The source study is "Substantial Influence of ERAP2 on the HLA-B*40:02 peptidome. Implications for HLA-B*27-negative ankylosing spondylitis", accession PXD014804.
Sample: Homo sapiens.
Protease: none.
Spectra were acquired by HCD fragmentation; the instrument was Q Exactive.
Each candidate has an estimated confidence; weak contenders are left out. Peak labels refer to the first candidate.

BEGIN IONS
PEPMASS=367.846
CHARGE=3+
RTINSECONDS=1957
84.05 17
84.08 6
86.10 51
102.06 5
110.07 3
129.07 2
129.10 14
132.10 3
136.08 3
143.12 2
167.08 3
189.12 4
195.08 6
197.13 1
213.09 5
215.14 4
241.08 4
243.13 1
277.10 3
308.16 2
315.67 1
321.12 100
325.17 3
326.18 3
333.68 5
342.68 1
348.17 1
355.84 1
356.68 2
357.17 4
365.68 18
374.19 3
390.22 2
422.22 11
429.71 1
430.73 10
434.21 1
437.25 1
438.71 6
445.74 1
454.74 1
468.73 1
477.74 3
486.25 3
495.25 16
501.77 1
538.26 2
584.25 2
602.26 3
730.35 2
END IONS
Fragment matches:
  84.05 imm E-H2O
  84.08 imm K-NH3
  86.10 imm L/I
  102.06 a1
  110.07 imm H
  132.10 y1
  189.12 y2
  241.08 b2-H2O
  326.18 y3
  333.68 y6-CH4SO^2
  356.68 y6-H2O^2
  357.17 y6-NH3^2
  365.68 y6^2
  390.22 y7-CH4SO^2
  422.22 y7^2
  477.74 y8-H2O^2
  538.26 y5-CH4SO
  584.25 y5-H2O
  602.26 y5
  730.35 y6
Assignment: EEIKEM(ox)HGL 0.99
Modifications: oxidation on M6
Protein match: BolA-like protein 3 (BOLA3, Q53S33)
Location: 90-98
Protein's organism: Homo sapiens
Neutral mass: 1100.516 Da
Stretches of unproven order: E5-M6